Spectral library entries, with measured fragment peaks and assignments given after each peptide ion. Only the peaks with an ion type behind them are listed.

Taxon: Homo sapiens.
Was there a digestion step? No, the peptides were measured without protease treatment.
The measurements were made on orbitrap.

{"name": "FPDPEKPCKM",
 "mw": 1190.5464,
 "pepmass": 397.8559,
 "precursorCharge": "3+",
 "mz": [120.081,185.093,199.108,213.088,217.134,227.103,232.113,239.612,278.154,329.165,342.129,355.199,360.156,381.164,457.261,478.216,555.261,606.312,683.356,735.353,832.408,947.434],
 "rel_int": [100,18,5,19,2,7,5,2,7,10,3,5,2,4,3,19,2,9,11,5,34,3],
 "label": ["imm F","internal PD-CO","internal PE-CO","internal PD","a2","internal PE","internal CK","y4++","y2","internal KPC","internal DPE","internal PEK","b3","y3","internal KPCK","y4","internal PEKPC","y5","internal PEKPCK","y6","y7","y8"]}
How sure: 99%

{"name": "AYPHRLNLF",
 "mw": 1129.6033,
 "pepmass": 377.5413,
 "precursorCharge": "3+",
 "mz": [120.081,136.076,166.087,207.114,207.124,235.108,235.120,279.171,384.238,391.221,426.726,504.309,521.295,618.349,625.323,645.373,662.402,731.434,799.460,824.457,852.450,879.484,896.519],
 "rel_int": [88,78,25,45,2,4,5,2,3,2,2,3,19,100,2,1,7,15,24,4,10,2,7],
 "label": ["imm F","imm Y","y1","a2","internal PH-CO","b2","internal PH","y2","internal RLN","internal PHR","b7++","internal PHRL","internal HRLN","internal PHRLN","b5","y5-NH3","y5","internal PHRLNL","y6","a7","b7","y7-NH3","y7"]}
How sure: 99%

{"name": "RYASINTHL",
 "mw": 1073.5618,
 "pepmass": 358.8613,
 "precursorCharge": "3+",
 "mz": [136.076,173.129,201.124,228.135,239.114,251.151,269.162,292.178,303.145,320.172,335.147,353.158,363.215,370.210,391.210,450.247,460.231,466.242,467.224,478.242,484.252],
 "rel_int": [21,9,5,7,14,14,63,16,5,37,9,12,34,15,44,75,51,5,12,100,31],
 "label": ["imm Y","internal SI-CO","internal SI","internal IN","internal TH","y2-H2O","y2","a2","b2-NH3","b2","internal NTH-H2O","internal NTH","a3","y3","b3","a4","b4-H2O","y4-H2O","y4-NH3","b4","y4"]}
How sure: 99%

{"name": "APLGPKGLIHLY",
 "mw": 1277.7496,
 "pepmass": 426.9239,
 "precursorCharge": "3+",
 "mz": [136.076,141.103,169.098,182.082,295.168,432.225,545.311,715.416,843.512,940.567,997.587,1110.668],
 "rel_int": [100,62,30,37,21,40,18,41,22,26,72,37],
 "label": ["imm Y","a2","b2","y1","y2","y3","y4","y6","y7","y8","y9","y10"]}
How sure: 99%

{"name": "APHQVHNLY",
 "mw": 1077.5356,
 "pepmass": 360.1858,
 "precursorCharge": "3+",
 "mz": [136.076,141.103,169.098,182.082,288.146,306.157,363.179,365.194,434.218,462.247,479.237,502.253,529.241,533.285,599.308,642.352,670.344,713.349,756.377,784.389],
 "rel_int": [100,9,7,24,3,4,6,15,4,6,5,26,3,10,28,38,46,52,6,25],
 "label": ["imm Y","a2","b2","y1","b3-H2O","b3","internal PHQ","internal HQV","b4","internal PHQV","internal QVHN","internal HQVH","y4-NH3","b5","internal PHQVH","a6","b6","internal PHQVHN","y6-NH3","b7"]}
How sure: 99%